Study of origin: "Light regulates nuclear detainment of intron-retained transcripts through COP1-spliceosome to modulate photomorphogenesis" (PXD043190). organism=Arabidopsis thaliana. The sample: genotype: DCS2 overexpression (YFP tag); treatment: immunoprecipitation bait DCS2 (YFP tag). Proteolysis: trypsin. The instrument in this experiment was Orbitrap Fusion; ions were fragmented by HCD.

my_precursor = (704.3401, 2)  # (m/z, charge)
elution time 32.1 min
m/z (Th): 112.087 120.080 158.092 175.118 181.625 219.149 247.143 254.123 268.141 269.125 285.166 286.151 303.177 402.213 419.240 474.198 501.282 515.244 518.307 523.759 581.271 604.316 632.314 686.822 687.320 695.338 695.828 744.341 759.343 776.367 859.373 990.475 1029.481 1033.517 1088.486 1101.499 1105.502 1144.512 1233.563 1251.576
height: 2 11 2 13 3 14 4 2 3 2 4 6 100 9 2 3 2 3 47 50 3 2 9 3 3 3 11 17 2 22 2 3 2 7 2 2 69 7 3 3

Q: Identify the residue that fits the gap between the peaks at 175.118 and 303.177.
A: The residue mass of glutamine (Q) is 128.059, which matches the gap of 128.059.

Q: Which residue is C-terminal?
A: It is arginine (R).

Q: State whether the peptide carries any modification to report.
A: Negative.

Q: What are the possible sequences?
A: FVDNRPFNDQR (confidence 99%)

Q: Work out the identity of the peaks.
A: y1 at 175.12, y2 at 303.18, y6 at 776.37, y8^2+ at 523.76, y9^2+ at 581.27, b2 at 247.14, b5 at 632.31, b8 at 990.48, b9 at 1105.50, b10 at 1233.56, y1-NH3 at 158.09, y2-H2O at 285.17, y2-NH3 at 286.15, y6-NH3 at 759.34, y8-NH3 at 1029.48, y8-NH3^2+ at 515.24, y9-NH3 at 1144.51, b9-NH3 at 1088.49, a2 at 219.15, a5 at 604.32, precursor-H2O^2+ at 695.34, precursor-NH3^2+ at 695.83, PFND internal at 474.20, immonium R-NH3 at 112.09, immonium F at 120.08

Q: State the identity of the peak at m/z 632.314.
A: That's b5 at m/z 632.314, in other words the first 5 residues (FVDNR), charge 1+.

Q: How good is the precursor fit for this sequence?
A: The m/z should be 704.3418 in theory, so the error is -2.5 ppm.

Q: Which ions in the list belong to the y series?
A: y1, y2, y6, y8 and y9.

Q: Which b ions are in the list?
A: b2, b5, b8, b9 and b10.